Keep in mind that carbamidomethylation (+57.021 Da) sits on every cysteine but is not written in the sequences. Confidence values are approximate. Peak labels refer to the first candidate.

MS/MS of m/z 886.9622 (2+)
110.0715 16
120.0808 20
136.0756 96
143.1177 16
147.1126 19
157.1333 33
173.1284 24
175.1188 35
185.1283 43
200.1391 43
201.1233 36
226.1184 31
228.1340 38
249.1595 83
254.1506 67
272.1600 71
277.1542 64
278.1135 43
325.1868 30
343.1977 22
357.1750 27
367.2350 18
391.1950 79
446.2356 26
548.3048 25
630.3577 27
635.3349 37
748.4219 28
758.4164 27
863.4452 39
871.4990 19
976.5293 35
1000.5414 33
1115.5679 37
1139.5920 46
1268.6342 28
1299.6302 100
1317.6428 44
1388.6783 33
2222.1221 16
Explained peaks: y1 (175.1188), y4 (446.2356), y6 (630.3577), y7 (758.4164), y8 (871.4990), y9 (1000.5414), y10 (1115.5679), y11 (1317.6428), y12 (1388.6783), b2 (185.1283), b3 (272.1600), y11-H2O (1299.6302), b3-H2O (254.1506), b4-H2O (367.2350), a2 (157.1333)
Peptide call: ALSLAW[Oxidation]DELQALAAER
How sure: 90%
Competing matches: none in contention
Calculated mass: 1771.9105 Da
Precursor error: -0.3 ppm
Explained intensity: 40%
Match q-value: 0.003
Species: Spodoptera frugiperda
Precursor neutral mass: 1771.910 Da

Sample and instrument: Species listed for the study: Spodoptera frugiperda and Trichoplusia ni. Recorded for this sample: strain: Sf21; material: cells; extract: tryptic peptides, high pH reversed-phase prefractionated; method: MaxQuant Andromeda peak list, HCD FTMS. Proteins were cut into peptides with trypsin. Note that fragments of known charge are reported as if singly charged.